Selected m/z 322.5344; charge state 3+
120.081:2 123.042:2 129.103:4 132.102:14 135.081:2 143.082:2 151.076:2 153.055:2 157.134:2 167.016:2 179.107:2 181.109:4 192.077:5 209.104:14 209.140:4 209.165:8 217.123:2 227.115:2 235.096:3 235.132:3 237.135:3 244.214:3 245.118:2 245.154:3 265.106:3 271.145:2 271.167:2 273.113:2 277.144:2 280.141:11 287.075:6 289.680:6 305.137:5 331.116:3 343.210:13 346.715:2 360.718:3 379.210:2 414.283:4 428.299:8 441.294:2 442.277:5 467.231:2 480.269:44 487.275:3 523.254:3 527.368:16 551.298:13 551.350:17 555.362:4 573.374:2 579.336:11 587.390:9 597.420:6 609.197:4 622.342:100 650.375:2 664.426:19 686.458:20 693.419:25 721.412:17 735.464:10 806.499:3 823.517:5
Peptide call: AAHVSRVIL
Confidence: firm
Modifications: none; Elemental formula: C43H76N14O11; Calculated monoisotopic mass: 964.5818 Da; Bond coverage: 6 of 8; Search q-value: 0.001; Protein: DNA polymerase delta subunit 2 (POLD2, P49005); Measured neutral mass: 964.581 Da
Assigned peaks: 132.102 is y1 | 587.390 is y5 | 686.458 is y6 | 823.517 is y7 | 143.082 is b2 | 280.141 is b3 | 379.210 is b4 | 622.342 is b6 | 721.412 is b7 | 693.419 is a7 | 343.210 is VSR internal | 442.277 is VSRV internal | 480.269 is HVSR internal

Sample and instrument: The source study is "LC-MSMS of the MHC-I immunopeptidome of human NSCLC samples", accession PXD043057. Origin (species): Homo sapiens. Sample conditions: material: lung tumor tissue; clinical group: non-small cell lung carcinoma; extract: MHC class I immunoprecipitation (W6/32), eluted peptides. Prep note: protease digestion skipped. The measurements were made on orbitrap.